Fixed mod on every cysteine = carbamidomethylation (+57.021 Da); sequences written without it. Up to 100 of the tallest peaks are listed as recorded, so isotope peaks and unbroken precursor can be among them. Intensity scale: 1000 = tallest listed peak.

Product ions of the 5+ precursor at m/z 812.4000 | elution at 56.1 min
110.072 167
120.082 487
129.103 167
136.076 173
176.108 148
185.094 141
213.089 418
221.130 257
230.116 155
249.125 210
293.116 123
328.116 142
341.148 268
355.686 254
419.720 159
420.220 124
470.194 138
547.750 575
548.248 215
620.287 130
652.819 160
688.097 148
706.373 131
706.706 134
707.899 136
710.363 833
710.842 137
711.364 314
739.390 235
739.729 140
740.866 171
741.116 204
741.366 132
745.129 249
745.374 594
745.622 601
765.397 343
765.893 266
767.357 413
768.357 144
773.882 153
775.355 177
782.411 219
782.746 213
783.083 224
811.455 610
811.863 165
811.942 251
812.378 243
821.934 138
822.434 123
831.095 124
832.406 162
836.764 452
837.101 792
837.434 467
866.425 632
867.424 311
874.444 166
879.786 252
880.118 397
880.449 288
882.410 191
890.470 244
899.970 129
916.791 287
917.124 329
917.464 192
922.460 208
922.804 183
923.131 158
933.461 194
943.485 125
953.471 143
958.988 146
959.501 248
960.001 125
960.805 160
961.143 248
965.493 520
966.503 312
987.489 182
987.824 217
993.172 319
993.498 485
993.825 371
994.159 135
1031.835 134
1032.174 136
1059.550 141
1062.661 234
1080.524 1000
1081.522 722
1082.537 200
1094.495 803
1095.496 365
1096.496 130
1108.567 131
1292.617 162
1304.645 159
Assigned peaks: 710.36 (y6); 355.69 (y6^2); 882.41 (y8); 1094.50 (y10); 547.75 (y10^2); 1304.65 (y12); 652.82 (y12^2); 765.40 (y14^2); 821.93 (y15^2); 890.47 (y16^2); 958.99 (y17^2); 706.37 (y19^3); 739.39 (y20^3); 782.41 (y21^3); 836.76 (y22^3); 879.79 (y23^3); 922.46 (y24^3); 960.81 (y25^3); 993.17 (y26^3); 249.13 (b2); 620.29 (b5); 767.36 (b6); 866.43 (b7); 965.49 (b8); 1080.52 (b9); 1292.62 (b11); 710.84 (b12^2); 775.36 (b13^2); 129.10 (y1-H2O); 221.13 (a2); 185.09 (internal DP-CO); 213.09 (internal DP); 293.12 (internal EY); 328.12 (internal DPD); 341.15 (internal PDQ); 470.19 (internal PDQE); 110.07 (immonium H); 120.08 (immonium F); 136.08 (immonium Y); 548.25 (y10^2 iso1); 706.71 (y19^3 iso1); 711.36 (y6 iso1); 739.73 (y20^3 iso1); 765.89 (y14^2 iso1); 768.36 (b6 iso1); 782.75 (y21^3 iso1); 783.08 (y21^3 iso2); 822.43 (y15^2 iso1); 837.10 (y22^3 iso1); 837.43 (y22^3 iso2); 867.42 (b7 iso1); 880.12 (y23^3 iso1); 880.45 (y23^3 iso2); 961.14 (y25^3 iso1); 966.50 (b8 iso1); 1081.52 (b9 iso1); 1095.50 (y10 iso1); 1096.50 (y10 iso2)
Peptide: FTFSHFVVDPDQEYEVTVHHLPKPIPDGDPNHQSK as its M+1 isotope
Estimated confidence: more likely than not, 80%
Other contenders: FTFSHFVVDPDQ(deam)EYEVTVHHLPKPIPDGDPNHQSK, less likely, 10%
A deamidated peptide is hard to tell from a heavier isotope of the unmodified one.
Source protein: Interleukin-17 receptor A (IL17RA, Q96F46) | Organism: Homo sapiens | Neutral mass: 4056.964 Da (M+1 peak)

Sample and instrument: The sample derives from Homo sapiens. Protein cleavage by trypsin. For these spectra the fragmentation method was HCD.